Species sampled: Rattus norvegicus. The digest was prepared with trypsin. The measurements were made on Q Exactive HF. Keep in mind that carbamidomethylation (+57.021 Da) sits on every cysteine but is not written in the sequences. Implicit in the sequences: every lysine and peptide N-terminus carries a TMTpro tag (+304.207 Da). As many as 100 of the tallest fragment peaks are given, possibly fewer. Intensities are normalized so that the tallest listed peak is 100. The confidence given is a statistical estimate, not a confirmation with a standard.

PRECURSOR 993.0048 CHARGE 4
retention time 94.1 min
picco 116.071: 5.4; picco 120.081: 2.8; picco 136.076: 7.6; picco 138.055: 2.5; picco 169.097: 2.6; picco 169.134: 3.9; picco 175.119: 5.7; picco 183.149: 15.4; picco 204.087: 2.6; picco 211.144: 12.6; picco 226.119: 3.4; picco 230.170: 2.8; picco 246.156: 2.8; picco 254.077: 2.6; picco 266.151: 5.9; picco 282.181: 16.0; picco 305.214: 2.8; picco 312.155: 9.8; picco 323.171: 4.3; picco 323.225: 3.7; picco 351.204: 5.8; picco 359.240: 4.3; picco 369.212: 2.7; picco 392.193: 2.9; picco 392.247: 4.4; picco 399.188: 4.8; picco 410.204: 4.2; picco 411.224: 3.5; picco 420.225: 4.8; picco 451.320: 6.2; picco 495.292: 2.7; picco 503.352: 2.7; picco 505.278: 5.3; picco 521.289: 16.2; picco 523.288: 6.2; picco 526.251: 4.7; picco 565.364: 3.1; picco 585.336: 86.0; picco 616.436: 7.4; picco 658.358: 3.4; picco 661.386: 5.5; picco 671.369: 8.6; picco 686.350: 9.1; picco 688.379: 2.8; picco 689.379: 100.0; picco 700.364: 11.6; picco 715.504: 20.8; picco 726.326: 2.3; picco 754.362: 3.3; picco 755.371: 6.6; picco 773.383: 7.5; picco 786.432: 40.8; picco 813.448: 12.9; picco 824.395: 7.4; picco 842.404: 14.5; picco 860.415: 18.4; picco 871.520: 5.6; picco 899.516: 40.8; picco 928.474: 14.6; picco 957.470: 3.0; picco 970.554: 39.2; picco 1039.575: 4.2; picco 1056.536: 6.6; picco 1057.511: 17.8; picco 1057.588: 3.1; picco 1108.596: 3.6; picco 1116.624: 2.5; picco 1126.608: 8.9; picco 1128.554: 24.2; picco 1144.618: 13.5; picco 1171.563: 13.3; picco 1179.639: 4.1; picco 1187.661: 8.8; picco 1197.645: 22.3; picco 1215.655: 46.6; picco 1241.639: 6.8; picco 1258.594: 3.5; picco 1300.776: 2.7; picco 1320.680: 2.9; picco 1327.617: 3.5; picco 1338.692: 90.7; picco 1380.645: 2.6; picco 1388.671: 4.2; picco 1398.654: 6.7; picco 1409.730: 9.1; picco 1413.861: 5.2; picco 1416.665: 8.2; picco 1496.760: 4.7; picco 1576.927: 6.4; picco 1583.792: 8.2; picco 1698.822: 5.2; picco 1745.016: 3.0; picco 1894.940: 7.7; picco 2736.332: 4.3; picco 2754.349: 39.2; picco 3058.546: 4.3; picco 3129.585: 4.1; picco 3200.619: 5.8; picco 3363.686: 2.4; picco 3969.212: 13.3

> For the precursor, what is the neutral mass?
Using (m/z − 1.00728) × 4, the mass is 3967.990 Da.

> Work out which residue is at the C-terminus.
R, arginine.

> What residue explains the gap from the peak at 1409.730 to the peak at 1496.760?
The residue mass of serine (S) is 87.032, which matches the gap of 87.030.

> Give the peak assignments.
689.379 is b4 | 1338.692 is y12 | 585.336 is y5 | 1215.655 is b10 | 786.432 is b5 | 899.516 is b6 | 2754.349 is y27 | 970.554 is b7 | 1128.554 is y10 | 1197.645 is b10-H2O | 1057.511 is y9 | 521.289 is b2 | 282.181 is int. APL | 183.149 is int. PL-CO | 928.474 is y8 | 1144.618 is b9 | 813.448 is y7 | 211.144 is int. PL | 700.364 is y6 | 312.155 is int. PVN[+0.9840] | 1409.730 is y13 | 1126.608 is b9-H2O | 1187.661 is a10 | 671.369 is b4-H2O | 1583.792 is y15 | 1894.940 is y18 | 136.076 is Y immonium | 1241.639 is y11 | 523.288 is int. PPAGSL | 266.151 is int. PAP | 175.119 is y1 | 871.520 is a6 | 661.386 is a4 | 1698.822 is y16 | 399.188 is int. SPVN[+0.9840] | 526.251 is int. PLAED | 1496.760 is y14 | 392.247 is b1 | 323.171 is int. PPAG | 2736.332 is y27-H2O | 359.240 is y3 | 410.204 is int. PPAGS | 1039.575 is b8-H2O | 411.224 is int. PLAE | 226.119 is int. PAG | 1057.588 is b8 | 1320.680 is y12-H2O | 246.156 is y2 | 305.214 is whole tag | 369.212 is int. PLAS | 169.097 is int. PA | 1116.624 is a9

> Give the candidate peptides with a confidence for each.
SEPAPLASSAPPAGSLYSSPVN[+0.9840]SSAPLAEDIDPELAR
Reliability: very high, 98%

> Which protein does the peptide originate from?
Hepatocyte growth factor-regulated tyrosine kinase substrate (Hgs, Q9JJ50), residues 292 to 328.

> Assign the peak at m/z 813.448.
Assignment for m/z 813.448: y7, i.e. the last 7 residues (IDPELAR), charge 1+.

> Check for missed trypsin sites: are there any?
No missed cleavages.